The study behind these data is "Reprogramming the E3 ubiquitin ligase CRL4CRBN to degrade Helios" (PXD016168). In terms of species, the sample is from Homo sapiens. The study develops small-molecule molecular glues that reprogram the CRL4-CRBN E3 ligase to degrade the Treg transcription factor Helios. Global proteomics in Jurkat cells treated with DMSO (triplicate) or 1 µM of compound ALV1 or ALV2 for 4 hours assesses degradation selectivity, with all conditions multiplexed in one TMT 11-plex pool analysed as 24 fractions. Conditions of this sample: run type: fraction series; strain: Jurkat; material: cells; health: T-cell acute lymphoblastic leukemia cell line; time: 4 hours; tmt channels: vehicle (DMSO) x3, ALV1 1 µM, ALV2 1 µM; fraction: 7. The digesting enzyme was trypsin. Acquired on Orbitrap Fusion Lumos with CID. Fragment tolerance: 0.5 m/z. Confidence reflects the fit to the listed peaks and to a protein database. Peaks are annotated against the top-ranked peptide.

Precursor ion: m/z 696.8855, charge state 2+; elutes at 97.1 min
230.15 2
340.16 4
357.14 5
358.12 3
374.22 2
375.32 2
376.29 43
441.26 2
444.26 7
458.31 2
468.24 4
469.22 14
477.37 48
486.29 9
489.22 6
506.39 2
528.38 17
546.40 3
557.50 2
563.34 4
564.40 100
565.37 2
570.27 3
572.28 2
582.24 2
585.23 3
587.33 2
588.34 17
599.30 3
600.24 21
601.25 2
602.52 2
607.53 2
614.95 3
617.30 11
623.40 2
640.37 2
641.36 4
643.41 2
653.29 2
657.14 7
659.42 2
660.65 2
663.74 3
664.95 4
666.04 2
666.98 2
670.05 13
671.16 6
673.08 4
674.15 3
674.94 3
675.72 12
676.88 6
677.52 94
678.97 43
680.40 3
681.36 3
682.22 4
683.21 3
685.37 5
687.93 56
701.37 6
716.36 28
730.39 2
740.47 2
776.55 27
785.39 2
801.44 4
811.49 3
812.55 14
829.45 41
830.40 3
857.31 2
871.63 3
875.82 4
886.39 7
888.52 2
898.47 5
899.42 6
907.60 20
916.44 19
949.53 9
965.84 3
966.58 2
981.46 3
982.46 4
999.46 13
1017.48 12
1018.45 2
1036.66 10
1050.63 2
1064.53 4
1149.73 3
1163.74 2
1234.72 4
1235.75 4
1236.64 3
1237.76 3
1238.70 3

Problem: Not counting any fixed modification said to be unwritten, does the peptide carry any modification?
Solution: Yes. Modification(s): a TMT 6/10/11-plex tag on K10.

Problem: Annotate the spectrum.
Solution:
mz,ion
376.29,y1
477.37,y2
564.40,y3
677.52,y4
776.55,y5
907.60,y6
1036.66,y7
1149.73,y8
357.14,b3
486.29,b4
617.30,b5
716.36,b6
829.45,b7
916.44,b8
1017.48,b9
546.40,y3-H2O
659.42,y4-H2O
340.16,b3-NH3
468.24,b4-H2O
469.22,b4-NH3
599.30,b5-H2O
600.24,b5-NH3
811.49,b7-H2O
812.55,b7-NH3
898.47,b8-H2O
899.42,b8-NH3
999.46,b9-H2O
458.31,a4
801.44,a7
687.93,precursor-H2O++
565.37,y3 13C
601.25,b5-NH3 13C
830.40,b7 13C
1018.45,b9 13C

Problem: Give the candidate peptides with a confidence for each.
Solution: QDLEMVLSTK(tmt) (prob. 99%)

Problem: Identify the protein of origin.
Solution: Centromere protein K (CENPK, Q9BS16), residues 102 to 111.

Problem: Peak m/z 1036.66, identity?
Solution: The peak at m/z 1036.66 is y7: the last 7 residues (EMVLSTK), charge 1+.

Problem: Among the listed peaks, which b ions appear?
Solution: b3, b4, b5, b6, b7, b8 and b9.

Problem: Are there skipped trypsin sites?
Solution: It has none.